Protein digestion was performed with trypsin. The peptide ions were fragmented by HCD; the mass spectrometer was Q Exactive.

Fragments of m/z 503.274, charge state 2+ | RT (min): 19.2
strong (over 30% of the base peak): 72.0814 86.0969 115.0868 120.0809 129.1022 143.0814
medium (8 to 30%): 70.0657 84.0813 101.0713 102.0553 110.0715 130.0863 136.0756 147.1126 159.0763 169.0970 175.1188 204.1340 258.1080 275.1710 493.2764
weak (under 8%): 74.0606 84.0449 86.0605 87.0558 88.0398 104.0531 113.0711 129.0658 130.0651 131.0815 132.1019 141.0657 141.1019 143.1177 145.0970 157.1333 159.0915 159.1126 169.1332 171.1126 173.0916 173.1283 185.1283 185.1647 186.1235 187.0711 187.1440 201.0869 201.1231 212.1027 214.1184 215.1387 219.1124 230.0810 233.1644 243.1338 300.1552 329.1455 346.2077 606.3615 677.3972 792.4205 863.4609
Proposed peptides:
  AAADALFAAGK (0.50)
  AAADAIFAAGK (0.50)
I/L variants: identical fragment masses.
Observed mass: 1004.533 Da
Explained peaks (top candidate): 86.0969 -> imm(L/I), 143.0814 -> b2, 115.0868 -> a2, 120.0809 -> imm(F), 129.1022 -> y1-H2O, 84.0813 -> imm(K-NH3), 147.1126 -> y1, 275.1710 -> y3, 130.0863 -> y1-NH3, 101.0713 -> internal AG-CO, 258.1080 -> internal AAD, 493.2764 -> y5, 159.0763 -> internal AD-CO, 204.1340 -> y2, 187.0711 -> internal AD, 346.2077 -> y4, 186.1235 -> a3, 129.0658 -> internal AG, 214.1184 -> b3, 677.3972 -> y7, 88.0398 -> imm(D), 606.3615 -> y6, 219.1124 -> internal FA, 157.1333 -> internal AL-CO, 792.4205 -> y8, 185.1283 -> internal AL, 329.1455 -> b4, 300.1552 -> internal DAL, 863.4609 -> y9